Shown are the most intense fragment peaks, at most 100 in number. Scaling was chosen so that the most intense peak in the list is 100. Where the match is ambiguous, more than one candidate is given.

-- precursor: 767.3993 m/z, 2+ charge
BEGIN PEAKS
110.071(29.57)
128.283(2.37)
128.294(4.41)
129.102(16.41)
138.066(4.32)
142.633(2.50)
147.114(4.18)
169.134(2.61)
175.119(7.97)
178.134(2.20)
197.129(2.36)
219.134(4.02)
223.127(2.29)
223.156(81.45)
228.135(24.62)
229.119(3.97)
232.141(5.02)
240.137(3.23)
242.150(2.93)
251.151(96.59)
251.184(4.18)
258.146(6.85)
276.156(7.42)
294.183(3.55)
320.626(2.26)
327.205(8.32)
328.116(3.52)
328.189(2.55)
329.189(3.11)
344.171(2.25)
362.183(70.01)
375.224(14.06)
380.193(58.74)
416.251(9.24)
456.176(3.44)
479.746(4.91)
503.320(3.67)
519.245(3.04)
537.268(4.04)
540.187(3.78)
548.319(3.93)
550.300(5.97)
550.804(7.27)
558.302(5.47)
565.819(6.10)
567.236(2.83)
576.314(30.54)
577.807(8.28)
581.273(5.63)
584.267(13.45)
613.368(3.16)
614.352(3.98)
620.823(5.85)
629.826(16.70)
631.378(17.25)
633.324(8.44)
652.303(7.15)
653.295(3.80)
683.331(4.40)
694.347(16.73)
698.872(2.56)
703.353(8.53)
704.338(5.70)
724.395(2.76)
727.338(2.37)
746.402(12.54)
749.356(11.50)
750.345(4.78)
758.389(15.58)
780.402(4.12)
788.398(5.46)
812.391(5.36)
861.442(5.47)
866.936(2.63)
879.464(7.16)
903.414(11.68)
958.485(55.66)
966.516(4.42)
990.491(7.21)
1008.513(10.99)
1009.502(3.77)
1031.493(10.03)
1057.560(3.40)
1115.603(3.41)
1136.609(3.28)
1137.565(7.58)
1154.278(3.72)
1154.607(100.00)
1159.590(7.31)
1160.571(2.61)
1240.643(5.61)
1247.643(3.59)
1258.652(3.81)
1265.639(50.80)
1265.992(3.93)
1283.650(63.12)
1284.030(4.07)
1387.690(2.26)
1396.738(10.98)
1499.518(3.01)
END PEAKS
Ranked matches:
1) HIEPVPDDQKVEK (0.99)
Mods: none | Chemical formula: C67H108N18O23 | Calculated mass: 1532.7835 Da | Error: +0.4 ppm | Intensity explained: 75% | Bond coverage: 11 of 12 | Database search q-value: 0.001 | Precursor neutral mass: 1532.784 Da | Specificity: one end was not made by the enzyme | Order taken from the database: P6-D7
Peak labels:
1154.61,y(10)
251.15,b(2)
223.16,a(2)
362.18,b(3)-18
1283.65,y(11)
380.19,b(3)
958.49,y(8)
1265.64,y(11)-18
576.31,b(5)
110.07,immonium H
631.38,y(5)
694.35,b(12)^2
629.83,b(11)^2
129.10,y(1)-18
758.39,precursor-18^2
375.22,y(3)
584.27,int PDDQK
746.40,y(6)
903.41,b(8)
1396.74,y(12)
633.32,y(11)-18^2
577.81,y(10)^2
276.16,y(2)
258.15,y(2)-18
620.82,b(11)-18^2
1240.64,b(11)-18
558.30,b(5)-18
788.40,b(7)
479.75,y(8)^2
147.11,y(1)
614.35,y(5)-17
229.12,int VE
548.32,a(5)
1258.65,b(11)
503.32,y(4)
294.18,int PVP
328.12,int PDD
456.18,int PDDQ
1057.56,y(9)
613.37,y(5)-18
169.13,int PV-28
698.87,y(12)^2
197.13,int PV
1387.69,b(12)

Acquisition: Sample conditions: organism: Desulfofundulus kuznetsovii; strain: TPOSR; material: cells; genotype: wild type; treatment: electron donor: lactate (control); dose: 20 mM; time: mid-exponential phase; setting: 55 °C. The digestion used trypsin. Instrument and fragmentation method: Orbitrap Exploris 480, HCD.